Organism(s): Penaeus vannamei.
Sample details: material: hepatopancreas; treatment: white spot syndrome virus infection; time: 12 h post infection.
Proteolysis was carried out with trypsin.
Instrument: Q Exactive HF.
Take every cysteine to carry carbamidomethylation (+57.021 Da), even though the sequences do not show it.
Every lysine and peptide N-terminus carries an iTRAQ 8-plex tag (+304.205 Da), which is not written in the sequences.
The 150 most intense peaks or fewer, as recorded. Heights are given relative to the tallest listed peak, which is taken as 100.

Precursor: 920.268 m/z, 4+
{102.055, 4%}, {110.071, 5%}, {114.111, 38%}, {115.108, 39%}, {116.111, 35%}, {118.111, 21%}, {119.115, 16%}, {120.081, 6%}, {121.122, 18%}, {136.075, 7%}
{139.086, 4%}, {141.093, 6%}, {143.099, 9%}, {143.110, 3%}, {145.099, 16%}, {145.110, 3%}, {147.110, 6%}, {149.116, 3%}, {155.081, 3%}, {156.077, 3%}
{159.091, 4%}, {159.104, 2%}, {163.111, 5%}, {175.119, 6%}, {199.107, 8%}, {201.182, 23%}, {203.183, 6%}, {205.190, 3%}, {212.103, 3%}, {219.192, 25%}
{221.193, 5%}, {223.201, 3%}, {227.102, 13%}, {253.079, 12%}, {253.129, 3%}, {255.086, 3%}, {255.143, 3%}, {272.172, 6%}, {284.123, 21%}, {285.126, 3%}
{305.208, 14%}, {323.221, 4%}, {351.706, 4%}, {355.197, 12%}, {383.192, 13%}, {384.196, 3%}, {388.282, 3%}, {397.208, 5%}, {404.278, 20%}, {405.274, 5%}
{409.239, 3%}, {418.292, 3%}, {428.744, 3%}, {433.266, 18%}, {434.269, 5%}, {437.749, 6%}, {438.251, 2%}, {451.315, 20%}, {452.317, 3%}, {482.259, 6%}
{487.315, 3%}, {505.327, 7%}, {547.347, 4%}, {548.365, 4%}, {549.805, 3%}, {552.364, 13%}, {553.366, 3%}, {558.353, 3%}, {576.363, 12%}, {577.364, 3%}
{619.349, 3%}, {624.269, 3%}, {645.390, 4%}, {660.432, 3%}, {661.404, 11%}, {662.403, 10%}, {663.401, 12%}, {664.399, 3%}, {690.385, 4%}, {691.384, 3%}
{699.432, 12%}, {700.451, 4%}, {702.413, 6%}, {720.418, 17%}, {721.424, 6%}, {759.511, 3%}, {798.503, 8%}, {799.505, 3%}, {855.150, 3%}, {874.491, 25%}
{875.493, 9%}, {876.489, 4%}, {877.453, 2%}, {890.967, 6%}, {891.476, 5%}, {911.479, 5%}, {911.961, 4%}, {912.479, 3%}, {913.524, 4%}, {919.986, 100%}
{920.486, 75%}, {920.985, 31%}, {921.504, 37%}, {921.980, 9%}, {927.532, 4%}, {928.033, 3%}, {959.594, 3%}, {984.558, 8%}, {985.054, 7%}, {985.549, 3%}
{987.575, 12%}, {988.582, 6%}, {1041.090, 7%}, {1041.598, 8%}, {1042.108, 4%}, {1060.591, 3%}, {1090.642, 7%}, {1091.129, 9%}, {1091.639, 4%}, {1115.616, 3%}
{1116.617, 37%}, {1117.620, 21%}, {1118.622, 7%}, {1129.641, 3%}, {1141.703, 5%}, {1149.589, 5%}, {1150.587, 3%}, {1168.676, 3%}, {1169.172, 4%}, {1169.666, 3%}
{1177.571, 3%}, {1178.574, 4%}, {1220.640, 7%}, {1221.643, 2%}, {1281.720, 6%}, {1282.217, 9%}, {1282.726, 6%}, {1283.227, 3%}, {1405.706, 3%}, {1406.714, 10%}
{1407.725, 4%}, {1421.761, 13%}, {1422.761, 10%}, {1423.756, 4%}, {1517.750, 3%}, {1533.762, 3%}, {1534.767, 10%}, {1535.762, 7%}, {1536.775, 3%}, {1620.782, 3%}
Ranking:
#1 VTASGPGLEPEGVVINKPTYFDVFTK (prob. 0.99)
Intensity explained: 47%
Bonds covered: 19 of 25
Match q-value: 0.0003
From protein: Putative filamin-A isoform X3 (C7M84_021887, A0A423U897)
Protein's organism: Penaeus vannamei
Residues the ladder does not order: P6-G7, P10-E11, G12-V14, P18-Y20
Marked peaks:
ion	m/z
y1	451.32
y2	552.36
y3	699.43
y4	798.50
y5	913.52
y6	1060.59
y9	1421.76
y10^2	927.53
y11^2	984.56
y12^2	1041.09
y15^2	1168.68
y17^2	1281.72
b1	404.28
b2	505.33
b3	576.36
b4	663.40
b5	720.42
b7	874.49
b8	987.58
b9	1116.62
b2-H2O	487.32
b3-H2O	558.35
b4-H2O	645.39
b5-H2O	702.41
a3	548.37
int GPG	212.10
int PEG	284.12
int PEGV	383.19
int PGLE	397.21
int PEGVV	482.26
int INK	660.43
E immonium	102.06
Y immonium	136.08
reporter	114.11
reporter	115.11
reporter	116.11
reporter	118.11
reporter	119.12
reporter	121.12
int PEG M+1	285.13
int PEGV M+1	384.20
y1 M+1	452.32
y2 M+1	553.37
b3 M+1	577.36
b4 M+1	664.40
b5 M+1	721.42
y4 M+1	799.51
b7 M+1	875.49
b7 M+2	876.49
y10^2 M+1	928.03
y11^2 M+1	985.05
y11^2 M+2	985.55
b8 M+1	988.58
y12^2 M+1	1041.60
y12^2 M+2	1042.11
b9 M+1	1117.62
b9 M+2	1118.62
y15^2 M+1	1169.17
y15^2 M+2	1169.67
y17^2 M+1	1282.22
y17^2 M+2	1282.73
y17^2 M+3	1283.23
y9 M+1	1422.76
y9 M+2	1423.76